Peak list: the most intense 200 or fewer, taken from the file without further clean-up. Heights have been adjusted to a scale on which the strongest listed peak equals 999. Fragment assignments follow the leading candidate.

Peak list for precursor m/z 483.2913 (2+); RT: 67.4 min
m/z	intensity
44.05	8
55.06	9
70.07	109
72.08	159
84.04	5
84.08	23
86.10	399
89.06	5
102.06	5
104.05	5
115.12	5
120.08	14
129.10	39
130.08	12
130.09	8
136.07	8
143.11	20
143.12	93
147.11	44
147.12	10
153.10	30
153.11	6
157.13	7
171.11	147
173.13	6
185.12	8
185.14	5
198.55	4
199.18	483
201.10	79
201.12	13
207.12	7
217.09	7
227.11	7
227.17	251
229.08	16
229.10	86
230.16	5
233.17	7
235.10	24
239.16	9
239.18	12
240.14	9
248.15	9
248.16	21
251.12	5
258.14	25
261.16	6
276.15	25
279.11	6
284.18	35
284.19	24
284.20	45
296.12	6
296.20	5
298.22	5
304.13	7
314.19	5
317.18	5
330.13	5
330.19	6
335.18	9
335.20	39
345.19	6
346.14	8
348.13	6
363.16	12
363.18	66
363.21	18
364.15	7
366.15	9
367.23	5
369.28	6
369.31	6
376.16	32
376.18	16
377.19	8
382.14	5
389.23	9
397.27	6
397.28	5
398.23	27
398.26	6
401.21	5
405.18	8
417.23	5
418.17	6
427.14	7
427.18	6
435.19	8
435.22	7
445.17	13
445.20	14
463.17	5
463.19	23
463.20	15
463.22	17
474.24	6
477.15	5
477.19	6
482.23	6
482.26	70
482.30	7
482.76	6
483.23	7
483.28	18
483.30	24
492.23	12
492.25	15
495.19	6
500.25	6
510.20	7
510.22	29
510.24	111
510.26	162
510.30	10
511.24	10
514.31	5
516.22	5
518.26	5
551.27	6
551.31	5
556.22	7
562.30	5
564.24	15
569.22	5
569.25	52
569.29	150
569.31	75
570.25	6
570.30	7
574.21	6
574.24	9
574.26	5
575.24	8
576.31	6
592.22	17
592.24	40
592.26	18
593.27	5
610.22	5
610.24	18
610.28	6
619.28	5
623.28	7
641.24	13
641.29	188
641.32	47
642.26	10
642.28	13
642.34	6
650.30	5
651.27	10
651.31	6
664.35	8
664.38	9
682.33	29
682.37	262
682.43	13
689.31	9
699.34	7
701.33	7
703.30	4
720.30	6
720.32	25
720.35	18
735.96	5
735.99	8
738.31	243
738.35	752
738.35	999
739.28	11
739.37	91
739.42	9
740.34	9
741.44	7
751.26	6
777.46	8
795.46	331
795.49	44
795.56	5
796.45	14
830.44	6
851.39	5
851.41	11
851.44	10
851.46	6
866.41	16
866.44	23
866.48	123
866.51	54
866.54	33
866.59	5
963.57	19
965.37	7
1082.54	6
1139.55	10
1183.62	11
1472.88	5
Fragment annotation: y1 +K 147.11; y2 +T 248.16; y3 +S 335.20; y5 +SF 569.29; y6 +L 682.37; y7 +L 795.46; y7++ 398.23; y8 +A 866.48; b2 +VA 171.11; b3 +L 284.20; b4 +L 397.28; y1-H2O 129.10; y1-NH3 130.08; y3-H2O 317.18; y5-H2O 551.27; y5-H2O++ 276.15; y6-H2O 664.35; y7-H2O 777.46; y7-H2O++ 389.23; b2-H2O 153.10; a2 143.12; a4 369.28; prec++ 483.28; internal-LSFS 435.22; imm V 72.08; imm K-NH3 84.08; imm L/I 86.10; imm F 120.08; y5 13C 570.30; y7 13C 796.45
Sequence: VALLSFSTK [very high]
Mods: none; Formula: C45H76N10O13; Precursor mass error: +9.0 ppm; Share of listed intensity explained: 28%; Cleavages seen: 7 of 8; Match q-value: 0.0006; Neutral mass: 964.568 Da; Residues whose order the peaks leave open: S5-F6

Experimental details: Sample details: organism: Lactobacillus reuteri; strain: ATCC 23272; material: cell pellet; time: 60 h growth; medium: MRS broth, anaerobic. Protein digestion was performed with trypsin. MS instrument: TripleTOF 5600.